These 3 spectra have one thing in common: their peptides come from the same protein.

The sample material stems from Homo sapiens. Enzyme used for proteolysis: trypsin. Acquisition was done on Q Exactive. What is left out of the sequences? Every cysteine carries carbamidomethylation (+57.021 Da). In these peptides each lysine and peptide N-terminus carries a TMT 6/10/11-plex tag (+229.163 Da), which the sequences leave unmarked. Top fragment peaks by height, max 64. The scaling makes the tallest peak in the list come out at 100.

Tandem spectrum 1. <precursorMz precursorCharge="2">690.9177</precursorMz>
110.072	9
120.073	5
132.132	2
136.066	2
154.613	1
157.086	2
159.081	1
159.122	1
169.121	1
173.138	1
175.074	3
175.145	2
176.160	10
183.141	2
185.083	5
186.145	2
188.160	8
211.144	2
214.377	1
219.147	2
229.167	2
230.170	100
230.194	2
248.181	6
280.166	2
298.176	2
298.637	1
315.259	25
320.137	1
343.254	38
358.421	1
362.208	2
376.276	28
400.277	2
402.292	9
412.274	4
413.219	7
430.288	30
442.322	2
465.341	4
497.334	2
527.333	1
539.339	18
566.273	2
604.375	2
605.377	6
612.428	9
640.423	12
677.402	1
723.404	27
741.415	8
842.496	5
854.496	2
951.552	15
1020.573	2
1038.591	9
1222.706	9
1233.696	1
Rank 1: LSPLW[Oxidation]YK
Estimated probability: 90%
Fragment matches:
m/z 376.276: y1
m/z 539.339: y2
m/z 741.415: y3
m/z 854.496: y4
m/z 951.552: y5
m/z 1038.591: y6
m/z 343.254: b1
m/z 430.288: b2
m/z 640.423: b4
m/z 842.496: b5
m/z 723.404: y3-H2O
m/z 1020.573: y6-H2O
m/z 412.274: b2-H2O
m/z 315.259: a1
m/z 402.292: a2
m/z 612.428: a4
m/z 211.144: int. PL
m/z 280.166: int. SPL-H2O
m/z 298.176: int. SPL
m/z 413.219: int. PLW[Oxidation]
m/z 230.170: intact tag

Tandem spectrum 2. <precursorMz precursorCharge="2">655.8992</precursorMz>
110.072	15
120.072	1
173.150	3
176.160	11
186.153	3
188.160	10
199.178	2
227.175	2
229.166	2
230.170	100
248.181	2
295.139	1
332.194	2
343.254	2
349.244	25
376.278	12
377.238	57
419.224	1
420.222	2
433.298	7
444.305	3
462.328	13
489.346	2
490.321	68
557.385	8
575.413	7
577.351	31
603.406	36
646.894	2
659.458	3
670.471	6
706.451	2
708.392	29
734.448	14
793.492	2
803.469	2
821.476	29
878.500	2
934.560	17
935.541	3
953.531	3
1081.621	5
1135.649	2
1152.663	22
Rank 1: FLLMSGGK
Estimated probability: 99%
Fragment matches:
m/z 376.278: y1
m/z 433.298: y2
m/z 577.351: y4
m/z 708.392: y5
m/z 934.560: y7
m/z 377.238: b1
m/z 490.321: b2
m/z 603.406: b3
m/z 734.448: b4
m/z 821.476: b5
m/z 878.500: b6
m/z 803.469: b5-H2O
m/z 349.244: a1
m/z 462.328: a2
m/z 575.413: a3
m/z 706.451: a4
m/z 646.894: precursor-H2O^2+
m/z 227.175: int. LL
m/z 230.170: intact tag

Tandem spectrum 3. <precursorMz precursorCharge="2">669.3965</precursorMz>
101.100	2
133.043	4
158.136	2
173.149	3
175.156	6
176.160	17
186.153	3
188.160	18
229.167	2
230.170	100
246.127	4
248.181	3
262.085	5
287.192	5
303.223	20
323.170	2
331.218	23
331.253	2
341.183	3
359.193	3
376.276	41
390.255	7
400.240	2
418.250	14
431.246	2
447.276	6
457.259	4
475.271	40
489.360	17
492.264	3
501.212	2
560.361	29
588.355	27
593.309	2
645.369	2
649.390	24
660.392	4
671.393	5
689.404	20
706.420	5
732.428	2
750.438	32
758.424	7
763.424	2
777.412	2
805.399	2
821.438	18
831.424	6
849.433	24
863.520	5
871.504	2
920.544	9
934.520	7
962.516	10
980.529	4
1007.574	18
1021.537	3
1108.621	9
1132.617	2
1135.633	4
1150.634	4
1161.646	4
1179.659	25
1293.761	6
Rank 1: TSGITCIK
Estimated probability: 99%
Fragment matches:
m/z 376.276: y1
m/z 489.360: y2
m/z 649.390: y3
m/z 750.438: y4
m/z 863.520: y5
m/z 920.544: y6
m/z 1007.574: y7
m/z 331.218: b1
m/z 418.250: b2
m/z 475.271: b3
m/z 588.355: b4
m/z 689.404: b5
m/z 849.433: b6
m/z 962.516: b7
m/z 732.428: y4-H2O
m/z 400.240: b2-H2O
m/z 457.259: b3-H2O
m/z 671.393: b5-H2O
m/z 831.424: b6-H2O
m/z 303.223: a1
m/z 390.255: a2
m/z 447.276: a3
m/z 560.361: a4
m/z 821.438: a6
m/z 934.520: a7
m/z 660.392: precursor-H2O^2+
m/z 262.085: int. TC
m/z 359.193: int. SGIT
m/z 133.043: C(cam) immonium
m/z 230.170: intact tag

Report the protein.
Reelin (RELN, P78509).